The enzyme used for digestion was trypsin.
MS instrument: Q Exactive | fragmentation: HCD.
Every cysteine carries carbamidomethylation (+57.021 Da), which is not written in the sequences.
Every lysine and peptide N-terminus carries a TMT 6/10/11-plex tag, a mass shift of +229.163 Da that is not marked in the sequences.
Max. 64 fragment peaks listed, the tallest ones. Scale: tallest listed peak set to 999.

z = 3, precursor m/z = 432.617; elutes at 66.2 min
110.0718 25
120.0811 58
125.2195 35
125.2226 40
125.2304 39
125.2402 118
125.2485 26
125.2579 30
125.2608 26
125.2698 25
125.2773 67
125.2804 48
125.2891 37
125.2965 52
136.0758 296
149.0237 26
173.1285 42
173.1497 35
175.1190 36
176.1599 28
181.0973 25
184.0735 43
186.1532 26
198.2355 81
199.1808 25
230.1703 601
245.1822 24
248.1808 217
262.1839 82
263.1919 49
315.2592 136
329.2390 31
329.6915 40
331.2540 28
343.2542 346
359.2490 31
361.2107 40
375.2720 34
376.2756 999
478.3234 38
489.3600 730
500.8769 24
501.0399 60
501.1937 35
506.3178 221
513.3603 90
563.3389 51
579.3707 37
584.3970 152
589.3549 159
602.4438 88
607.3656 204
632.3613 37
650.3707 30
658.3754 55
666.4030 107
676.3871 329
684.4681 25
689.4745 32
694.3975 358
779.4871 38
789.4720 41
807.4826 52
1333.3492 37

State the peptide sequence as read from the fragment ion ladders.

Since the precursor at m/z 432.617 has charge 3+, its neutral mass is 1294.829 Da.

From the C-terminus, the y series, with water plus one proton (19.018) as its origin:
y1 376.2756: +357.2578 = K(+229.16)
y2 489.3600: +113.0844 = L/I
y3 602.4438: +113.0838 = L/I
y4 689.4745: +87.0307 = S
How far from the last y ion to MH+? 606.36 = unidentified residues

b-ion ladder, read starting at the N-terminus, from a single proton (1.007):
b1 343.2542: +342.2469 = L/I with the terminal +229.16
b2 506.3178: +163.0636 = Y
b3 607.3656: +101.0478 = T
b4 694.3975: +87.0319 = S
b5 807.4826: +113.0851 = L/I
What is left from the last b ion to MH+ less water: 470.34 = possibly K(+229.16) + L/I (order not shown)

Sequence matched: IYTSLLK (theoretical mass 1294.827 Da). Note that the steps do not separate L from I.

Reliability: 0.98
Peak labels: 376.2756 is y1, 489.3600 is y2, 230.1703 is tag ion, 694.3975 is b4, 343.2542 is b1, 676.3871 is b4-H2O, 136.0758 is Y immonium, 506.3178 is b2, 607.3656 is b3, 589.3549 is b3-H2O, 315.2592 is a1, 666.4030 is a4, 602.4438 is y3, 807.4826 is b5, 789.4720 is b5-H2O, 478.3234 is a2, 779.4871 is a5, 579.3707 is a3, 689.4745 is y4, 359.2490 is y1-NH3, 245.1822 is y2++